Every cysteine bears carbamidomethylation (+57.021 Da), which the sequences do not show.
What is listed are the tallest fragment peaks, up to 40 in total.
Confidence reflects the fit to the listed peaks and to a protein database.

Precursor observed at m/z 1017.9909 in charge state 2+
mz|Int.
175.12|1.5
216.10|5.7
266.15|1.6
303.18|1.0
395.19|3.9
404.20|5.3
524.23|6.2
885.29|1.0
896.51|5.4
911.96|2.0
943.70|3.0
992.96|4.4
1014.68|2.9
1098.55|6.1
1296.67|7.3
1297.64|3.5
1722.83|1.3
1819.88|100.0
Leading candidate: TNPPAEEPTPQEALQEQR - fairly confident, 90%
Calculated mass: 2033.9654 Da
Intensity explained: 83%
Backbone bonds with an ion: 6 of 17
From protein: Flagellar attachment zone protein 1 conserved domain-containing protein (Tb03.27F10.360, Q57WY4)
Location: 17-34
Protein's organism: Trypanosoma brucei
Precursor neutral mass: 2033.967 Da
Order taken from the database: T1-N2, P4-E7, P8-T9, P10-E16
Fragment annotation:
- 175.12: y1
- 216.10: b2
- 266.15: int. PPA
- 303.18: y2
- 395.19: int. PPAE
- 524.23: int. PPAEE
- 1098.55: y9
- 1296.67: y11
- 1722.83: y15
- 1819.88: y16

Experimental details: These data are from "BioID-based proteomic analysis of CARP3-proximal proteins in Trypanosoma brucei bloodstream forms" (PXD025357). The sample comes from Trypanosoma brucei. Sample details: material: cells; time: bloodstream form. The protease used was trypsin. The experiment used Q Exactive as its mass spectrometer. Processing: isotope clusters collapsed and converted to charge 1; other peaks left as measured.